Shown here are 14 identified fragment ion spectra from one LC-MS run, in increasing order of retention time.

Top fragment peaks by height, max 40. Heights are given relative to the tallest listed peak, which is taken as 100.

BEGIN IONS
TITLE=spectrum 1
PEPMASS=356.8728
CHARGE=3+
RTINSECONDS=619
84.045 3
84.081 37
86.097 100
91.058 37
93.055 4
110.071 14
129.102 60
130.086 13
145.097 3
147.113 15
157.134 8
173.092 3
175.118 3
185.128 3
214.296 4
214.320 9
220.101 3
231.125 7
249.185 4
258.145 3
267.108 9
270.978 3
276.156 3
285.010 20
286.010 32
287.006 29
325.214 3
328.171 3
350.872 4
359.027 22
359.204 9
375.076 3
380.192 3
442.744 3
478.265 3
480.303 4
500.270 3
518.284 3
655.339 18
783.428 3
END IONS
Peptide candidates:
1. IATKHELEK | 99%
Calculated monoisotopic mass: 1067.5975 Da; Organism: Dreissena polymorpha; Stretches of unproven order: E6-L7
Fragment matches: 84.045 = immonium E-H2O; 84.081 = immonium K-NH3; 86.097 = immonium L/I; 110.071 = immonium H; 129.102 = y1-H2O; 130.086 = y1-NH3; 147.113 = y1; 157.134 = a2; 185.128 = b2; 258.145 = y2-H2O; 276.156 = y2; 328.171 = y5++; 350.872 = p-H2O+++; 380.192 = int(HEL); 442.744 = y7++; 478.265 = y8++; 500.270 = y4-H2O; 518.284 = y4; 655.339 = y5; 783.428 = y6

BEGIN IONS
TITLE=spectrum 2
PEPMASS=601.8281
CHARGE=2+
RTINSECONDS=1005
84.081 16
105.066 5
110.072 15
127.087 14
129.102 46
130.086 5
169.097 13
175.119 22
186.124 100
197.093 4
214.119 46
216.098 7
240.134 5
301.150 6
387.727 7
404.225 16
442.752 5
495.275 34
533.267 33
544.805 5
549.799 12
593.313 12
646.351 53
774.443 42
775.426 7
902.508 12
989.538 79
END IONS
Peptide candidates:
1. NVSQKLETQR | 99%
Calculated monoisotopic mass: 1201.6415 Da; Organism: Dreissena polymorpha; Stretches of unproven order: T8-Q9
Fragment matches: 84.081 = immonium K-NH3; 175.119 = y1; 186.124 = a2; 197.093 = b2-NH3; 214.119 = b2; 216.098 = int(SQ); 301.150 = b3; 387.727 = y6++; 404.225 = y3; 442.752 = y7-H2O++; 495.275 = y8++; 533.267 = y4; 544.805 = y9++; 593.313 = p-NH3++; 646.351 = y5; 774.443 = y6; 902.508 = y7; 989.538 = y8

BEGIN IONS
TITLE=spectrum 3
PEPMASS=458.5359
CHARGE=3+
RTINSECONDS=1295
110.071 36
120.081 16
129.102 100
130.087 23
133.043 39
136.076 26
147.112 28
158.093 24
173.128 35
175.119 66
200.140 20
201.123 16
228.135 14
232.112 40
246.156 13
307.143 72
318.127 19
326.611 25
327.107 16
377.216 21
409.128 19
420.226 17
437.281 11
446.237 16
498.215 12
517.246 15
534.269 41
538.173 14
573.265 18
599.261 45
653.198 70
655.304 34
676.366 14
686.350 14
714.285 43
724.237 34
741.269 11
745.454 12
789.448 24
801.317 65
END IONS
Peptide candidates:
1. QC[Carbamidomethyl]HEDAVNLC[Carbamidomethyl]K | 99%
Calculated monoisotopic mass: 1372.5864 Da; Stretches of unproven order: Q1-V7
Fragment matches: 110.071 = immonium H; 129.102 = y1-H2O; 130.087 = y1-NH3; 133.043 = immonium C(cam); 147.112 = y1; 307.143 = y2; 326.611 = b5-H2O++; 409.128 = b3-NH3; 420.226 = y3; 517.246 = y4-NH3; 534.269 = y4; 538.173 = b4-NH3; 653.198 = b5-NH3; 724.237 = b6-NH3
Further peaks fit a co-eluting peptide: LSDTYC[Carbamidomethyl]R (2+, m/z 457.71): 175.119 = y1; 201.123 = b2; 498.215 = y3; 599.261 = y4; 714.285 = y5; 801.317 = y6

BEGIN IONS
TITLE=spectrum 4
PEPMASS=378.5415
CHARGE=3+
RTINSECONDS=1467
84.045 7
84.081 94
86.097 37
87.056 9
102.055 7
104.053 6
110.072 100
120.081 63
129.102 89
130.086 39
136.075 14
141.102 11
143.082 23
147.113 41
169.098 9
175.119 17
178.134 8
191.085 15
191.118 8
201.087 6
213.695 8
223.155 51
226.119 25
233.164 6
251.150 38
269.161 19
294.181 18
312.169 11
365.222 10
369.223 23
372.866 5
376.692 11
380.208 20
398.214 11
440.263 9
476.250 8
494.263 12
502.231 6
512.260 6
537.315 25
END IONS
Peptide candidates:
1. HIFNKEAFK | 99%
Calculated monoisotopic mass: 1132.6029 Da; Organism: Dreissena polymorpha; Stretches of unproven order: H1-I2
Fragment matches: 84.045 = immonium E-H2O; 84.081 = immonium K-NH3; 86.097 = immonium L/I; 87.056 = immonium N; 102.055 = immonium E; 110.072 = immonium H; 120.081 = immonium F; 129.102 = y1-H2O; 130.086 = y1-NH3; 147.113 = y1; 201.087 = int(EA); 223.155 = a2; 251.150 = b2; 294.181 = y2; 312.169 = b5-NH3++; 365.222 = y3; 372.866 = p-NH3+++; 376.692 = b6-NH3++; 380.208 = b3-H2O; 398.214 = b3; 476.250 = y4-H2O; 494.263 = y4; 512.260 = b4

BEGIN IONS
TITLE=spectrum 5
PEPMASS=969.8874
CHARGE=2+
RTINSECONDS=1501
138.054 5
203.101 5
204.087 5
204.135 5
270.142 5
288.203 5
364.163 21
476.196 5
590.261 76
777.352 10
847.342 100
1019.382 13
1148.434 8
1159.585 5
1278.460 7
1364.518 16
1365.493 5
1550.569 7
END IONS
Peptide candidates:
1. VSTTGESEEGDPC[Carbamidomethyl]PEC[Carbamidomethyl]GK | 90%
Calculated monoisotopic mass: 1937.7619 Da; Organism: Dreissena polymorpha; Stretches of unproven order: V1-T4, G5-E6, S7-E8, G10-D11, P12-C13, P14-E15, G17-K18
Fragment matches: 203.101 = int(TT); 204.135 = y2; 270.142 = b3-H2O; 364.163 = y3; 590.261 = y5; 847.342 = y7; 1019.382 = y9; 1148.434 = y10; 1364.518 = y12; 1550.569 = y14

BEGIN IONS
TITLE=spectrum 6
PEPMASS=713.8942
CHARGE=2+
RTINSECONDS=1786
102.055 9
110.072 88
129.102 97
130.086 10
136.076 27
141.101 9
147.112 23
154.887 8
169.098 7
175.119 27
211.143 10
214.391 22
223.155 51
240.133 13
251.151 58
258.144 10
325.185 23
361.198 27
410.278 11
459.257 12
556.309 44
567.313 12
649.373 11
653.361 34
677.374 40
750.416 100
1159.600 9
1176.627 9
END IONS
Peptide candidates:
1. HLQGQLPPPPGSAK | 90%
Calculated monoisotopic mass: 1425.7728 Da; Organism: Dreissena polymorpha; Stretches of unproven order: H1-L2, Q3-L6, P10-A13
Fragment matches: 110.072 = immonium H; 129.102 = y1-H2O; 130.086 = y1-NH3; 147.112 = y1; 211.143 = int(LP); 223.155 = a2; 251.151 = b2; 361.198 = b3-H2O; 459.257 = y5; 556.309 = y6; 653.361 = y7; 677.374 = b6; 750.416 = y8

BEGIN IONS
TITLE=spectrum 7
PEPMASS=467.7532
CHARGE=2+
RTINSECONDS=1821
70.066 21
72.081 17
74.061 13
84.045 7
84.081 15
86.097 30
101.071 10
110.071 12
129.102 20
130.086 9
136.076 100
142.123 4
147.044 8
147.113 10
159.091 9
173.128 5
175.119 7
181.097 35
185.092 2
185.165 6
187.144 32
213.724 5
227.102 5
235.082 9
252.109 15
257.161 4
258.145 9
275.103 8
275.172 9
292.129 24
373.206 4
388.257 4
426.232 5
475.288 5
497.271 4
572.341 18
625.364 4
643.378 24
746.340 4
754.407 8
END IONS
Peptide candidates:
1. YQAPSLQK | 99%
Calculated monoisotopic mass: 933.4920 Da; Organism: Dreissena polymorpha; Stretches of unproven order: Y1-Q2
Fragment matches: 70.066 = immonium P; 84.045 = immonium Q-NH3; 84.081 = immonium K-NH3; 86.097 = immonium L/I; 101.071 = immonium Q; 129.102 = y1-H2O; 130.086 = y1-NH3; 136.076 = immonium Y; 147.113 = y1; 185.092 = int(PS); 257.161 = y2-H2O; 258.145 = y2-NH3; 275.103 = b2-NH3; 275.172 = y2; 292.129 = b2; 388.257 = y3; 426.232 = int(PSLQ); 475.288 = y4; 572.341 = y5; 625.364 = y6-H2O; 643.378 = y6; 754.407 = y7-NH3

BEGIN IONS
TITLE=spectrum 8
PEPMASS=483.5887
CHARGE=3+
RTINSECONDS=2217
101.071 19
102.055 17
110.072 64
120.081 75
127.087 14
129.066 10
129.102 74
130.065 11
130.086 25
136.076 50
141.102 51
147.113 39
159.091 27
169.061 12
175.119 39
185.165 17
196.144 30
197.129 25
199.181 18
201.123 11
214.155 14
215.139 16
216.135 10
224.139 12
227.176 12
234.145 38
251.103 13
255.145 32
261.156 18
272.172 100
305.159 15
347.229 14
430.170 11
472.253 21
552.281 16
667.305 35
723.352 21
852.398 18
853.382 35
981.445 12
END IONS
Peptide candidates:
1. QLLLEEGGHAEPR | 99%
Calculated monoisotopic mass: 1447.7419 Da; Organism: Dreissena polymorpha; Stretches of unproven order: Q1-L4, A10-E11
Fragment matches: 101.071 = a1; 102.055 = immonium E; 110.072 = immonium H; 175.119 = y1; 214.155 = a2; 224.139 = b2-H2O; 255.145 = y2-NH3; 272.172 = y2; 305.159 = y5++; 472.253 = y4; 723.352 = y7; 852.398 = y8; 981.445 = y9

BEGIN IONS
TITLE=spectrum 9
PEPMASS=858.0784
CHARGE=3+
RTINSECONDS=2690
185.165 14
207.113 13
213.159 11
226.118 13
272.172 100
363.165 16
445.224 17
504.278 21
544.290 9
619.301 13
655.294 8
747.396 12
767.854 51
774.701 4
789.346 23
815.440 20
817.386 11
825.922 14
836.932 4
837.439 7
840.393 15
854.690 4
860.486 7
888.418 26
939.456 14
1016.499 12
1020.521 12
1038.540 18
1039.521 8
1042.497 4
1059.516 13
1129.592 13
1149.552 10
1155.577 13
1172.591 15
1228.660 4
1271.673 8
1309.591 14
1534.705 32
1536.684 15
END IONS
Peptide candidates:
1. YAQYDKAVVPQC[Carbamidomethyl]EC[Carbamidomethyl]LKDTVER | 99%
Calculated monoisotopic mass: 2571.2098 Da; Organism: Dreissena polymorpha; Stretches of unproven order: Y1-Q3, Y4-A7, P10-Q11, T18-R21
Fragment matches: 207.113 = a2; 226.118 = int(PQ); 363.165 = b3; 504.278 = y4; 619.301 = y5; 655.294 = y10++; 747.396 = y6; 767.854 = y12++; 817.386 = y13++; 840.393 = b7; 860.486 = y7; 939.456 = b8; 1020.521 = y8; 1038.540 = b9; 1149.552 = y9; 1309.591 = y10; 1534.705 = y12

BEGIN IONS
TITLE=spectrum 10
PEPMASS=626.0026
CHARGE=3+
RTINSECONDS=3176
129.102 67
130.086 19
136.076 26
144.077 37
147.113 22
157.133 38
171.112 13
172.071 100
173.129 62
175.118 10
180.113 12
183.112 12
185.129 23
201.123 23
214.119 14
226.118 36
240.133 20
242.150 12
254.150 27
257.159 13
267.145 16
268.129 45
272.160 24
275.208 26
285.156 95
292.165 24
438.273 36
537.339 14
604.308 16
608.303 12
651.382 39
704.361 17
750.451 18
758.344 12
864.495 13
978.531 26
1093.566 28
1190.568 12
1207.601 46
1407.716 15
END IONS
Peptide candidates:
1. NGLALSLNDNNVNVYKK | 99%
Calculated monoisotopic mass: 1874.9850 Da; Organism: Dreissena polymorpha; Stretches of unproven order: N1-G2, A4-L5, S6-L7
Fragment matches: 129.102 = y1-H2O; 130.086 = y1-NH3; 136.076 = immonium Y; 144.077 = a2; 147.113 = y1; 157.133 = int(LA-CO); 171.112 = int(GL); 172.071 = b2; 173.129 = int(LS-CO); 183.112 = int(LS-H2O); 185.129 = int(LA); 201.123 = int(LS); 214.119 = int(NV); 242.150 = int(GLA); 254.150 = int(ALS-H2O); 257.159 = a3; 267.145 = b3-H2O; 268.129 = b3-NH3; 272.160 = int(ALS); 275.208 = y2; 285.156 = b3; 292.165 = int(YK); 438.273 = y3; 537.339 = y4; 604.308 = y10++; 651.382 = y5; 704.361 = y12++; 750.451 = y6; 864.495 = y7; 978.531 = y8; 1093.566 = y9; 1190.568 = y10-NH3; 1207.601 = y10; 1407.716 = y12

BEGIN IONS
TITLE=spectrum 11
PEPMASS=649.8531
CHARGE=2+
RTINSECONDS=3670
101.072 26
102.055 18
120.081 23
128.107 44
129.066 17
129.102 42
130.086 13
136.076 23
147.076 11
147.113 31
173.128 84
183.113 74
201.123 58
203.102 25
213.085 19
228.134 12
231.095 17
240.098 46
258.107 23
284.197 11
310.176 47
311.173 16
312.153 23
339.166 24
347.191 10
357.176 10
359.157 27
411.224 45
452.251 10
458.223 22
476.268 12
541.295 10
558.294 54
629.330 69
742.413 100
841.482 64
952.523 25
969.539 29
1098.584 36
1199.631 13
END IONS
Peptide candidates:
1. VTEQVLAFTYK | 99%
Calculated monoisotopic mass: 1297.6918 Da; Stretches of unproven order: none
Fragment matches: 101.072 = immonium Q; 102.055 = immonium E; 120.081 = immonium F; 129.102 = y1-H2O; 130.086 = y1-NH3; 136.076 = immonium Y; 147.113 = y1; 173.128 = a2; 183.113 = b2-H2O; 201.123 = b2; 203.102 = int(TE-CO); 213.085 = int(TE-H2O); 228.134 = int(QV); 231.095 = int(TE); 240.098 = int(EQ-H2O); 258.107 = int(EQ); 284.197 = int(VLA); 310.176 = y2; 312.153 = b3-H2O; 339.166 = int(EQV-H2O); 357.176 = int(EQV); 359.157 = int(TEQ); 411.224 = y3; 458.223 = b4; 476.268 = y8-H2O++; 558.294 = y4; 629.330 = y5; 742.413 = y6; 841.482 = y7; 969.539 = y8; 1098.584 = y9; 1199.631 = y10

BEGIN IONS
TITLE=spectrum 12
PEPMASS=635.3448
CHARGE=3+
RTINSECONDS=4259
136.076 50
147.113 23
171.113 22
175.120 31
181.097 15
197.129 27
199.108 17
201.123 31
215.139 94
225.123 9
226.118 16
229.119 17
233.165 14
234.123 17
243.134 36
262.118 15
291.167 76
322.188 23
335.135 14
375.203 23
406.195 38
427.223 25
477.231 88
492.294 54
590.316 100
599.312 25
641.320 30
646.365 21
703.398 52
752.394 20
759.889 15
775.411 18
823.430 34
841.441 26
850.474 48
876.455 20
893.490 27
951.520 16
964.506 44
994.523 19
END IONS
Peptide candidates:
1. ELLGDKNAVNFLIADGSK | 99%
Calculated monoisotopic mass: 1903.0051 Da; Stretches of unproven order: E1-L2, L3-A8, G16-S17
Fragment matches: 147.113 = y1; 171.113 = int(LG); 215.139 = a2; 225.123 = b2-H2O; 234.123 = int(NF-CO); 243.134 = b2; 262.118 = int(NF); 291.167 = y3; 375.203 = int(NFL); 406.195 = y4; 477.231 = y5; 590.316 = y6; 703.398 = y7; 752.394 = b7-H2O; 823.430 = b8-H2O; 841.441 = b8; 850.474 = y8; 964.506 = y9

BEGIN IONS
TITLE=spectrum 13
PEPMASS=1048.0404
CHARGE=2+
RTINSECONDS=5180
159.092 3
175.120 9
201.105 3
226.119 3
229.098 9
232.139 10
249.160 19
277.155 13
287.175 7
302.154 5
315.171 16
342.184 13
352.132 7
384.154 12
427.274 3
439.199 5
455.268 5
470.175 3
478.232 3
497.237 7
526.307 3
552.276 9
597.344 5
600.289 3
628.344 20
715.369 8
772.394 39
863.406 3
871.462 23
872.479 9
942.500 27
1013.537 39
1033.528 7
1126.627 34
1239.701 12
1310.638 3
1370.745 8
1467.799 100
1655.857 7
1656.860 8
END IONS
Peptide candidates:
1. LYYGMPMSLAAVGLPGLEGR | 90%
Calculated monoisotopic mass: 2094.0642 Da; Organism: Dreissena polymorpha; Stretches of unproven order: L1-Y2, S8-L14, P15-E18
Fragment matches: 175.120 = y1; 232.139 = y2; 249.160 = a2; 277.155 = b2; 352.132 = int(YGM); 384.154 = int(YYG); 497.237 = b4; 628.344 = y6; 1239.701 = y13; 1370.745 = y14; 1467.799 = y15; 1655.857 = y17; 1656.860 = y17 isotope

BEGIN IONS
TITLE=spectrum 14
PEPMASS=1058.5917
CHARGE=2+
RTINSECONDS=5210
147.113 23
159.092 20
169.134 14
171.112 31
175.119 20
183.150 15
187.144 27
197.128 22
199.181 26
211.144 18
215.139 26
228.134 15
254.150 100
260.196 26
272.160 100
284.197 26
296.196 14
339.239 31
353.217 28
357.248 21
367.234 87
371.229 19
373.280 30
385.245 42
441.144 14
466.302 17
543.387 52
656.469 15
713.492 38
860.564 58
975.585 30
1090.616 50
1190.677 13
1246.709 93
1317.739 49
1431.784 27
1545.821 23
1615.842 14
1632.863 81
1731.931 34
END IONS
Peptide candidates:
1. GLTIVSNNAGVDDFGLGLLLK | 99%
Calculated monoisotopic mass: 2115.1576 Da; Organism: Dreissena polymorpha; Stretches of unproven order: G1-L2, G10-V11, G17-L18
Fragment matches: 147.113 = y1; 171.112 = b2; 187.144 = int(LT-CO); 197.128 = int(LT-H2O); 215.139 = int(LT); 228.134 = int(AGV); 254.150 = b3-H2O; 260.196 = y2; 272.160 = b3; 284.197 = int(LGL); 357.248 = a4; 367.234 = b4-H2O; 373.280 = y3; 385.245 = b4; 466.302 = b5-H2O; 543.387 = y5; 656.469 = y6; 713.492 = y7; 860.564 = y8; 975.585 = y9; 1090.616 = y10; 1246.709 = y12; 1317.739 = y13; 1431.784 = y14; 1545.821 = y15; 1615.842 = y16-NH3; 1632.863 = y16; 1731.931 = y17

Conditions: The origin of the sample is Dreissena polymorpha. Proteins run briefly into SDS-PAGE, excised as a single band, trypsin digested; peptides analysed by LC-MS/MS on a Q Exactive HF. Protease for the digest: trypsin.